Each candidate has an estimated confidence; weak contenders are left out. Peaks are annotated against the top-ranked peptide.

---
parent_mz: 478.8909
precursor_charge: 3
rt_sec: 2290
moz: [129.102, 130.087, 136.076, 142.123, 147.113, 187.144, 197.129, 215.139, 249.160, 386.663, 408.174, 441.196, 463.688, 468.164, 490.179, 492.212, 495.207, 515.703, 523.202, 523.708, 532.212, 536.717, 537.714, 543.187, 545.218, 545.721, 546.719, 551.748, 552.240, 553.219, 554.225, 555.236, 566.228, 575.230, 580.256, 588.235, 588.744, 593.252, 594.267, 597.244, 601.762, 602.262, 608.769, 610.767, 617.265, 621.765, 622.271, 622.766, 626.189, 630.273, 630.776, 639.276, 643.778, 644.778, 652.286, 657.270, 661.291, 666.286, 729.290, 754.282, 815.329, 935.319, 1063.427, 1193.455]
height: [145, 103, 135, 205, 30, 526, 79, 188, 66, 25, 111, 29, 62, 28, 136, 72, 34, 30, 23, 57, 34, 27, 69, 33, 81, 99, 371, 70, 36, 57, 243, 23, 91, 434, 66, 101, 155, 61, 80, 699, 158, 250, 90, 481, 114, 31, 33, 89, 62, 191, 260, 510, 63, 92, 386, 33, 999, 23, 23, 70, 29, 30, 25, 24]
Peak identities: -
Assignment: no confident match
Measured neutral mass: 1433.651 Da

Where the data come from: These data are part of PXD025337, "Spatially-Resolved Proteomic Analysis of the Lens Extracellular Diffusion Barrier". The sample was sourced from Bos taurus. The study characterises proteins that may form the extracellular diffusion barrier in the bovine lens. Three regions of the lens cortex, defined by dye penetration, were isolated by laser capture microdissection. Soluble and insoluble protein fractions from each region were compared by quantitative proteomics. The protease here was trypsin. Acquisition details: instrument Q Exactive Plus, fragmentation HCD.